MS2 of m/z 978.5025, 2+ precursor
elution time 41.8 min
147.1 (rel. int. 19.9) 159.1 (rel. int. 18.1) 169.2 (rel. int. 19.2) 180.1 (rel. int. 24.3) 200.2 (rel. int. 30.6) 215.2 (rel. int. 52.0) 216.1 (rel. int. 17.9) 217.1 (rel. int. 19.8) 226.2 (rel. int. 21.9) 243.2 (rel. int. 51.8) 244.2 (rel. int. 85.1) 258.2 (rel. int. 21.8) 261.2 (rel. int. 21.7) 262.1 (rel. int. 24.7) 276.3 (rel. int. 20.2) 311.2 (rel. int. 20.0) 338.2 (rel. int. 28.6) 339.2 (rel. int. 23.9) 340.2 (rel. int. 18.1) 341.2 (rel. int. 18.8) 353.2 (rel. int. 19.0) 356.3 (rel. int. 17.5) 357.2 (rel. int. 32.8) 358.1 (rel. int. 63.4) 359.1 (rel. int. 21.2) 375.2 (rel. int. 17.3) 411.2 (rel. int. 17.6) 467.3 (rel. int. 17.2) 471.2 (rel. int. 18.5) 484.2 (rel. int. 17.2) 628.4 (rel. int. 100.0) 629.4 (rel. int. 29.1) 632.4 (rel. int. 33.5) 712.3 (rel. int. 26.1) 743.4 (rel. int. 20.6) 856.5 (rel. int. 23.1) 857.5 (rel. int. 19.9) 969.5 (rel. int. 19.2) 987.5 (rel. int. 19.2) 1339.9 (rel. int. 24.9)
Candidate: EIIM(+15.99)NPDGTIIDPAELAK
Chance of being right: 0.90
Modifications: oxidation on M4
Error: -0.9 ppm
Explained intensity: 37%
Protein's organism: Apis mellifera
Measured neutral mass: 1954.990 Da
Fragment assignments:
147.1 → y1
200.2 → y2-H2O
215.2 → a2
243.2 → b2
338.2 → b3-H2O
356.3 → b3
628.4 → y6
629.4 → y6 isotope
743.4 → y7
856.5 → y8
987.5 → b9
1339.9 → y13

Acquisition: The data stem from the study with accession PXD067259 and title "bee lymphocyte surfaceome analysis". Species of origin: Apis mellifera. The sample: material: hemocytes; extract: cell-surface tryptic shaving peptides. Digestion: trypsin. The instrument in this experiment was Orbitrap Exploris 240; ions were fragmented by HCD. The fragment scans are low resolution (about ±0.5 m/z).